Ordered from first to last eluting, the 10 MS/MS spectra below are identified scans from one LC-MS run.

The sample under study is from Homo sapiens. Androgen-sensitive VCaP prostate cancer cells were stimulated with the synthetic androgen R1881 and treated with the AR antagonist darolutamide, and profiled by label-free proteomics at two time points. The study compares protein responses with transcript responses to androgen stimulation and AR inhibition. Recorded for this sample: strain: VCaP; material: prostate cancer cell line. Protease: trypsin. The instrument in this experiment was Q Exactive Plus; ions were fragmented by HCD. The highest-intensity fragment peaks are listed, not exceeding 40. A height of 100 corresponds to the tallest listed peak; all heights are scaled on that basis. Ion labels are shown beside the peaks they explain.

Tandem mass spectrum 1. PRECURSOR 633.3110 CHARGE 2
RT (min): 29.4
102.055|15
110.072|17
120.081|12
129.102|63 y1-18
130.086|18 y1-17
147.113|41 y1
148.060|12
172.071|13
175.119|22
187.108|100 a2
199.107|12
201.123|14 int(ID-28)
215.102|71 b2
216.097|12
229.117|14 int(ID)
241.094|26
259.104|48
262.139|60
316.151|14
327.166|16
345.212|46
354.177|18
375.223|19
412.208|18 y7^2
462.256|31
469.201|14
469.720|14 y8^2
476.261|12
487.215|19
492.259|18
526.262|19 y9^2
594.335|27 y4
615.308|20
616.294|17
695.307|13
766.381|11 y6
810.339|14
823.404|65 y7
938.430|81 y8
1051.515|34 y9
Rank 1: DVIDGGDQYRK (0.99)
Molecular formula: C53H84N16O20
Precursor error: +2.1 ppm
Share of listed intensity explained: 53%
Backbone bonds with an ion: 6 of 10
Protein's organism: Homo sapiens
Neutral mass: 1264.607 Da
Residues the ladder does not order: D1-V2, G6-D7, Q8-R10

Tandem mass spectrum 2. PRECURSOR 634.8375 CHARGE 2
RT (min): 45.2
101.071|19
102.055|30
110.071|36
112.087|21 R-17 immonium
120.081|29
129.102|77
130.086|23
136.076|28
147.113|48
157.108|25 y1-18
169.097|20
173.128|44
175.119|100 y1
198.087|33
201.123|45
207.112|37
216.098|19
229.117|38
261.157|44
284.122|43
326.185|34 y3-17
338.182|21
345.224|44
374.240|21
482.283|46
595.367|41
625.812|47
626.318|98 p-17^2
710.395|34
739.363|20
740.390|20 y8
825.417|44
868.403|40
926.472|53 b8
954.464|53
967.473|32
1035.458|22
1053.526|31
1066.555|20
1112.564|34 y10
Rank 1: RWWAASPAPAR (0.85); VELTLASPYM[Oxidation]K at M+1 (0.05)
Molecular formula: C59H85N19O13
Precursor error: +2.4 ppm
Share of listed intensity explained: 25%
Backbone bonds with an ion: 4 of 10
Protein's organism: Homo sapiens
Neutral mass: 1267.660 Da
Residues the ladder does not order: A4-A8, P9-A10

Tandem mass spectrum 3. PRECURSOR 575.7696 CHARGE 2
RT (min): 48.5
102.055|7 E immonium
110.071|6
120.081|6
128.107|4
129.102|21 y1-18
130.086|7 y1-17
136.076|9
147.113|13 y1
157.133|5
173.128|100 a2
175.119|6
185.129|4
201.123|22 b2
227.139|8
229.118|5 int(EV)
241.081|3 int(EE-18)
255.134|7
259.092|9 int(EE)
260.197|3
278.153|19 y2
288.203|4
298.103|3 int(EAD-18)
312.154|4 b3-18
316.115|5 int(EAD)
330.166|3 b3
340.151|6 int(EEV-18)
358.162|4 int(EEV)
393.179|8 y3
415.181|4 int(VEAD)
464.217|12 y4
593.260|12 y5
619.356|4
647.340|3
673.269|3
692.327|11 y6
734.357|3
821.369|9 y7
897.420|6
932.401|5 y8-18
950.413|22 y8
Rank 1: SIEEVEADMK (0.99)
Molecular formula: C47H79N11O20S
Precursor error: +2.0 ppm
Share of listed intensity explained: 79%
Backbone bonds with an ion: 8 of 9
Protein's organism: Homo sapiens
Neutral mass: 1149.525 Da
Residues the ladder does not order: S1-I2

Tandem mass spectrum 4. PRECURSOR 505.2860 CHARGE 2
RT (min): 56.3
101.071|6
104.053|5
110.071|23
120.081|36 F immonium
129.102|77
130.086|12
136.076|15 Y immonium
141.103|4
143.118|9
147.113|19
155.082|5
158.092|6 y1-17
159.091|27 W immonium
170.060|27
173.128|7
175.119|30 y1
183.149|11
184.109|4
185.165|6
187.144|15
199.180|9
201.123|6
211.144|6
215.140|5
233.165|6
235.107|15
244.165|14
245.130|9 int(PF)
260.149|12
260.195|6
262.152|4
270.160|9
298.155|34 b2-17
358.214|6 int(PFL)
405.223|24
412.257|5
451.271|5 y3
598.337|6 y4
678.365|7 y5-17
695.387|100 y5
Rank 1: WKPFLYR (0.98)
Molecular formula: C52H72N12O9
Precursor error: +2.9 ppm
Share of listed intensity explained: 45%
Backbone bonds with an ion: 4 of 6
Protein's organism: Homo sapiens
Neutral mass: 1008.557 Da
Residues the ladder does not order: W1-K2, L5-Y6

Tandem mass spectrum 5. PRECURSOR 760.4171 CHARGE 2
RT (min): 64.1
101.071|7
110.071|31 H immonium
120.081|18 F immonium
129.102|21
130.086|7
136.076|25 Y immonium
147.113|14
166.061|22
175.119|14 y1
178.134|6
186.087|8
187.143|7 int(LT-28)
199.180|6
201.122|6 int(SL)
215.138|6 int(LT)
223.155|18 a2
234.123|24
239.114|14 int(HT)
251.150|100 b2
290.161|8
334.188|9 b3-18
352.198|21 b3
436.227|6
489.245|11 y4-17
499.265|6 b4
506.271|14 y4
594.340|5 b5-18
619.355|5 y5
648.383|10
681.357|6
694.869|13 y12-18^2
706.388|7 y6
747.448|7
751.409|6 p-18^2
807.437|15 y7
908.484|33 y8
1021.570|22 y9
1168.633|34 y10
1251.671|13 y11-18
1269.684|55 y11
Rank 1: LHTFLTTSLPAYR (0.99)
Molecular formula: C71H110N18O19
Precursor error: +0.1 ppm
Share of listed intensity explained: 77%
Backbone bonds with an ion: 9 of 12
Protein's organism: Homo sapiens
Neutral mass: 1518.820 Da
Residues the ladder does not order: L1-H2, P10-Y12

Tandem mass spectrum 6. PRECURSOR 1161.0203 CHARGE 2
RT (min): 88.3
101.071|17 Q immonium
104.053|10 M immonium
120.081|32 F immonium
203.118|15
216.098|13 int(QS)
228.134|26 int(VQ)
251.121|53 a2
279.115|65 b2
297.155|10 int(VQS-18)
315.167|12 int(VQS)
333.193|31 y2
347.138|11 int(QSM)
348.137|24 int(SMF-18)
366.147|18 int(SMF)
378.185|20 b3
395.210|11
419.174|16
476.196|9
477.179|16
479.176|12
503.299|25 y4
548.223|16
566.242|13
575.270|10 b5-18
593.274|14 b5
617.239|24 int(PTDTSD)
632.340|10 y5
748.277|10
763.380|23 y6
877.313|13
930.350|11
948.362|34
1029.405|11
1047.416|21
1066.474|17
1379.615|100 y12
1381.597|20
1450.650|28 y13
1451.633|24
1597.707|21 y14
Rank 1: FMVQSMFAPTDTSDMEAVWK (0.99)
Molecular formula: C103H153N23O32S3
Precursor error: +2.0 ppm
Share of listed intensity explained: 69%
Backbone bonds with an ion: 10 of 19
Protein's organism: Homo sapiens
Neutral mass: 2320.026 Da
Residues the ladder does not order: F1-M2, Q4-S5, P9-D14, A17-V18, W19-K20

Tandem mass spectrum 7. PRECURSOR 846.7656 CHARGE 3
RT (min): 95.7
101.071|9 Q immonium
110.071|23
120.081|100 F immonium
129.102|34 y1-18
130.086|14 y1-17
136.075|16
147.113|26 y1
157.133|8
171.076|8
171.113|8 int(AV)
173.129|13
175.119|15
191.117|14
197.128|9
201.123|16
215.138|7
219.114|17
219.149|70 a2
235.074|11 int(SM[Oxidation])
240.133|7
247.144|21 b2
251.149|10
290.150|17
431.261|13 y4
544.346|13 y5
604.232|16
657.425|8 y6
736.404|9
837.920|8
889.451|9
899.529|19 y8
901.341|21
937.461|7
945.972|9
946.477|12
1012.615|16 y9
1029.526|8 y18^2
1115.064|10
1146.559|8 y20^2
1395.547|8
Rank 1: FVSM[Oxidation]ETDSDEKQLLNQILNAVK (0.90)
Molecular formula: C109H180N28O39S
Precursor error: +2.6 ppm
Share of listed intensity explained: 57%
Backbone bonds with an ion: 8 of 21
Protein's organism: Homo sapiens
Neutral mass: 2537.275 Da
Residues the ladder does not order: F1-V2, S3-M4, E5-L13, N15-Q16, N19-V21

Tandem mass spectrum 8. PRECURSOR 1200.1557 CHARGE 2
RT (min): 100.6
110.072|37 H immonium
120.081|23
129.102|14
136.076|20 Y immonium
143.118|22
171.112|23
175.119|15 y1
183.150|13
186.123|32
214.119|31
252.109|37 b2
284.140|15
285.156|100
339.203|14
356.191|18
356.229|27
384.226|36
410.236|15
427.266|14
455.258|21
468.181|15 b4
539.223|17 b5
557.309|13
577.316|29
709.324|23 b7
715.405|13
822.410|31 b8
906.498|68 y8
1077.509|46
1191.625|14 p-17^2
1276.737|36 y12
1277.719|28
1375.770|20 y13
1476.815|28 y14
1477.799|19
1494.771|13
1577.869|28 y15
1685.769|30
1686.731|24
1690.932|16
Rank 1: HNTDAGLLTTVGSLLPGITYSLR (0.90)
Molecular formula: C106H175N29O34
Precursor error: +4.7 ppm
Share of listed intensity explained: 37%
Backbone bonds with an ion: 10 of 22
Protein's organism: Homo sapiens
Neutral mass: 2398.297 Da
Residues the ladder does not order: H1-N2, T3-D4, G6-L7, G12-L15, P16-L22

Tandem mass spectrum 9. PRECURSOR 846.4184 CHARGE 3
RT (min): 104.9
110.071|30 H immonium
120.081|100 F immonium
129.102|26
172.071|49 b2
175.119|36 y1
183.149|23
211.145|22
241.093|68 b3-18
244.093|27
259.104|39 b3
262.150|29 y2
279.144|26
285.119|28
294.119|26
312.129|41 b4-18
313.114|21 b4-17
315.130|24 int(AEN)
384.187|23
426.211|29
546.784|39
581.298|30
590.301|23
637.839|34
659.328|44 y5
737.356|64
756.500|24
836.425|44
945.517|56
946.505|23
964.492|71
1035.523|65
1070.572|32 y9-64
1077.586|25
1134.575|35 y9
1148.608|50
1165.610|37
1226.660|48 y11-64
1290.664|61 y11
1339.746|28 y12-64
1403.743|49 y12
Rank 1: GNSAFETAENILGVTNFIHM[Oxidation]LSR (0.90)
Molecular formula: C110H173N31O36S
Precursor error: -1.8 ppm
Share of listed intensity explained: 47%
Backbone bonds with an ion: 8 of 22
Protein's organism: Homo sapiens
Neutral mass: 2536.233 Da
Residues the ladder does not order: G1-N2, A4-I11, G13-V14, T15-I18, H19-L21

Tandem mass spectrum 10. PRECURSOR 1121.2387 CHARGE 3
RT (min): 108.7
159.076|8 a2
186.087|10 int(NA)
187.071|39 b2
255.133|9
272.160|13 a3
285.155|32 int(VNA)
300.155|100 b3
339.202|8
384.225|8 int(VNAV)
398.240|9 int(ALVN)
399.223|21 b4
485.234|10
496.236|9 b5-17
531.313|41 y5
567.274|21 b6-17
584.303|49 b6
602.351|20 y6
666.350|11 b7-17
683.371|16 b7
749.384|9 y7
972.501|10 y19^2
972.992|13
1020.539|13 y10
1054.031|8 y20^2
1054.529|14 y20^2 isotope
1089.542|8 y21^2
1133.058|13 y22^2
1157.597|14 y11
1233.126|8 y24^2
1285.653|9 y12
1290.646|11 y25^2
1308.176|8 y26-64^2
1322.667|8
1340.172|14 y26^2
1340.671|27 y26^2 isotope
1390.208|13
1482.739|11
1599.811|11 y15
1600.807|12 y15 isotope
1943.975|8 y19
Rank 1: DALVNAVVDSLSAYGSTVSNLQHSALM[Oxidation]APSSLK (0.99)
Molecular formula: C144H237N39O51S
Precursor error: +2.1 ppm
Share of listed intensity explained: 89%
Backbone bonds with an ion: 18 of 32
Protein's organism: Homo sapiens
Neutral mass: 3360.694 Da
Residues the ladder does not order: D1-A2, N5-A6, S10-L11, G15-V18, S19-L21, S24-L26, P29-K33